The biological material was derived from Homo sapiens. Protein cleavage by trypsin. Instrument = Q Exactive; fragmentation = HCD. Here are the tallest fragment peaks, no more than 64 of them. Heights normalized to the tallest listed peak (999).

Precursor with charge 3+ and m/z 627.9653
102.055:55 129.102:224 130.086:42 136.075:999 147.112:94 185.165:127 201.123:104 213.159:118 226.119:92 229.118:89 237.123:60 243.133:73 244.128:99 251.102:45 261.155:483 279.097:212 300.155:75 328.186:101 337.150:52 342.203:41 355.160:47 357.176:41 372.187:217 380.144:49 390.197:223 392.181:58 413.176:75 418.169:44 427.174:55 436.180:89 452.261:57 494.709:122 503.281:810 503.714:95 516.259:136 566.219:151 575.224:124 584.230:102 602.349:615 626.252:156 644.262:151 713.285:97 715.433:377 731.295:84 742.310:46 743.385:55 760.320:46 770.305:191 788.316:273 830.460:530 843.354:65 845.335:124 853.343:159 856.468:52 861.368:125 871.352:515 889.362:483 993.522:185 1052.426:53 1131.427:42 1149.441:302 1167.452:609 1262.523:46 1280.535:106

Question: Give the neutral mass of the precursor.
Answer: 1880.874 Da, from (m/z − 1.00728) × 3.

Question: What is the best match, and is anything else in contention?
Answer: EADRGDSGTYDLVLENK, probability 0.99

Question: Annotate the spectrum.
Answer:
- 102.055: a1
- 129.102: y1-H2O
- 130.086: y1-NH3
- 136.075: imm(Y)
- 147.112: y1
- 185.165: internal LV-CO
- 201.123: internal DL-CO
- 213.159: internal LV
- 229.118: internal DL
- 243.133: internal LE
- 244.128: y2-NH3
- 251.102: internal YD-CO
- 261.155: y2
- 279.097: internal YD
- 328.186: internal DLV
- 342.203: internal VLE
- 357.176: internal LEN
- 372.187: y3-H2O
- 380.144: internal TYD
- 390.197: y3
- 392.181: internal YDL
- 436.180: b9-H2O²⁺
- 503.281: y4
- 575.224: b11-H2O²⁺
- 584.230: b11²⁺
- 602.349: y5
- 626.252: b6-H2O
- 644.262: b6
- 713.285: b7-H2O
- 715.433: y6
- 731.295: b7
- 760.320: a8
- 770.305: b8-H2O
- 788.316: b8
- 830.460: y7
- 861.368: a9
- 871.352: b9-H2O
- 889.362: b9
- 993.522: y8
- 1052.426: b10
- 1149.441: b11-H2O
- 1167.452: b11
- 1262.523: b12-H2O
- 1280.535: b12

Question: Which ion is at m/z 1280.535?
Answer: The peak at m/z 1280.535 belongs to b12, i.e. the first 12 residues (EADRGDSGTYDL), charge 1+.

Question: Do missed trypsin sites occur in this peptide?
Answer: Uncut after R4; total 1.

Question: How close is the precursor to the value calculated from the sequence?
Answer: theoretical_mz=627.9657; error=-0.6 ppm.